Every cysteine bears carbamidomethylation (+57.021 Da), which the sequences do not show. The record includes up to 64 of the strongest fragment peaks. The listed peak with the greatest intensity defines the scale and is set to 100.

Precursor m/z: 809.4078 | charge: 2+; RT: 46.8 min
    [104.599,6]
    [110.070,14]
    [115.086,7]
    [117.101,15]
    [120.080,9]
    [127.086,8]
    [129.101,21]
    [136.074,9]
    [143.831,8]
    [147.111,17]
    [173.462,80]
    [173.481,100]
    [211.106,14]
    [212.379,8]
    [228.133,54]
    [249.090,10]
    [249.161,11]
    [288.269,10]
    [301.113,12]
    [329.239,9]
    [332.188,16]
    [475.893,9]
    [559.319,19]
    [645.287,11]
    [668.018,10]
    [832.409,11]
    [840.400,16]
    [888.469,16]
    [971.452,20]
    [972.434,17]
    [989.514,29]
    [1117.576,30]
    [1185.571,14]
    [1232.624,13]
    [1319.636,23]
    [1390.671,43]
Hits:
  VQASDGATDTINLGQK, near certain
Modifications: none; Precursor mass error: +0.3 ppm; Explained intensity: 41%; Protein: Periostin (ROHU_026049, A0A498MIN9); Residues: 1908-1923; Organism: Labeo rohita
Assignments:
- y1-H2O, 129.101
- y1, 147.111
- b2-NH3, 211.106
- b2, 228.133
- y3, 332.188
- y5, 559.319
- y8, 888.469
- y9, 989.514
- y11, 1117.576
- y12, 1232.624
- y13, 1319.636
- y14, 1390.671

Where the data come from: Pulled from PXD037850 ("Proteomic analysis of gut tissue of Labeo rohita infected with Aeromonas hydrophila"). Sample organism: Labeo rohita. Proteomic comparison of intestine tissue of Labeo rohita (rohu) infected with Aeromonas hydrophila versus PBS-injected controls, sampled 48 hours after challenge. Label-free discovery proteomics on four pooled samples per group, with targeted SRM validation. Recorded for this sample: material: intestine tissue; treatment: vehicle (PBS injection); time: 48 hours post infection. Protease used: trypsin. Acquisition: HCD on Orbitrap Fusion.